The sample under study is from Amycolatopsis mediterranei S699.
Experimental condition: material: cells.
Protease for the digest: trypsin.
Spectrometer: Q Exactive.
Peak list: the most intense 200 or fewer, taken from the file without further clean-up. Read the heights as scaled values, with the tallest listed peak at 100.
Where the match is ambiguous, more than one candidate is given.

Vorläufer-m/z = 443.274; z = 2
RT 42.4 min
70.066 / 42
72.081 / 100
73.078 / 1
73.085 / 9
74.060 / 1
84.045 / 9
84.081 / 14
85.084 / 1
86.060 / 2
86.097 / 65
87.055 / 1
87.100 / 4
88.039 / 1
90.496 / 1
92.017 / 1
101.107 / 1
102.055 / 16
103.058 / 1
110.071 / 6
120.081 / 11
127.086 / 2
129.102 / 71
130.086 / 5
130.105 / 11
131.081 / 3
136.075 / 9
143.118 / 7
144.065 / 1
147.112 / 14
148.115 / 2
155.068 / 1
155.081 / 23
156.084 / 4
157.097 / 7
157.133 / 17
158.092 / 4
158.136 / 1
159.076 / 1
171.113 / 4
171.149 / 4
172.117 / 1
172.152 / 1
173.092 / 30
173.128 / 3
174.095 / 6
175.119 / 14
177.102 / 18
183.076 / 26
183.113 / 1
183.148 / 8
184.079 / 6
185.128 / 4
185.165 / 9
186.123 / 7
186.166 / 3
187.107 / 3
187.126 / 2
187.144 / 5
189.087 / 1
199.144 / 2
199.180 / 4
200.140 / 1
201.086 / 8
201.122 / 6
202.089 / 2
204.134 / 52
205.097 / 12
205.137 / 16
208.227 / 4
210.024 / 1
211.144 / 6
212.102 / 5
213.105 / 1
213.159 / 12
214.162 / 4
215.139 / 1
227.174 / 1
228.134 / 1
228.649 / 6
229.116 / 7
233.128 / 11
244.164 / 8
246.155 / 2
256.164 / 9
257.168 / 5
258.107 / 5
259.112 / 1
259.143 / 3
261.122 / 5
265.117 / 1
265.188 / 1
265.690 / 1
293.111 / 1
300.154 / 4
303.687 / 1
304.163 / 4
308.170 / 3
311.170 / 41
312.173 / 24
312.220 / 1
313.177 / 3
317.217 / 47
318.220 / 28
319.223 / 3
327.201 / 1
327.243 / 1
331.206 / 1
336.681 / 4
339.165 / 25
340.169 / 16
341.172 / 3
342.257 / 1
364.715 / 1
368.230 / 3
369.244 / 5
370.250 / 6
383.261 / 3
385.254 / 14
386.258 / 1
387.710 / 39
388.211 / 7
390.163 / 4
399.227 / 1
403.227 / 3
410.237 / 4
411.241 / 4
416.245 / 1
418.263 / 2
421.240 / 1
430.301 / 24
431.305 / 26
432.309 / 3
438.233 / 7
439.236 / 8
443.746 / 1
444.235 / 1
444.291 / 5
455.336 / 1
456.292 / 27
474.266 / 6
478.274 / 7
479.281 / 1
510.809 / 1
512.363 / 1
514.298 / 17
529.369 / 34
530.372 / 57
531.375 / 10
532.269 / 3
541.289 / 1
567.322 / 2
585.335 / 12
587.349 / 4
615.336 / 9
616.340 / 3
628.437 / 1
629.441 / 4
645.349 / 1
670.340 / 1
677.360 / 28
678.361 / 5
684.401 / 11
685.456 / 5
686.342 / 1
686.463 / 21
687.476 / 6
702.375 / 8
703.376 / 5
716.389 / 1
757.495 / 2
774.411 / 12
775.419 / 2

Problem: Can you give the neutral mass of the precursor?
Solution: 884.533 Da; that is (m/z − 1.00728) times 2.

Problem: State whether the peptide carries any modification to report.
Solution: No, there is none to report.

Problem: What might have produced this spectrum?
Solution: EAGVVILGK
Estimated probability: 99%

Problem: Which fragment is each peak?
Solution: y1 = 147.112; y2 = 204.134; y3 = 317.217; y4 = 430.301; y5 = 529.369; y5^2 = 265.188; y6 = 628.437; y7 = 685.456; b2 = 201.086; b3 = 258.107; y1-H2O = 129.102; y1-NH3 = 130.086; y2-H2O = 186.123; y2-NH3 = 187.107; b2-H2O = 183.076; b4-H2O = 339.165; b5-H2O = 438.233; a1 = 102.055; a2 = 173.092; internal-AGV = 228.134; internal-GVV = 256.164; internal-AGVV = 327.201; immonium V = 72.081; immonium E-H2O = 84.045; immonium K-NH3 = 84.081; immonium L/I = 86.097; immonium K = 101.107; immonium V 13C = 73.085; immonium K-NH3 13C = 85.084; immonium L/I 13C = 87.100; a1 13C = 103.058; y1-H2O 13C = 130.105; y1 13C = 148.115; a2 13C = 174.095; b2-H2O 13C = 184.079; y2-H2O 13C = 187.126; b2 13C = 202.089; y2 13C = 205.137; b3 13C = 259.112
Likely also present: LPYEPIR, 2+, precursor 444.25. Ions: y1 = 175.119; b2 = 211.144; y3 = 385.254; y4 = 514.298; y5 = 677.360; y6 = 774.411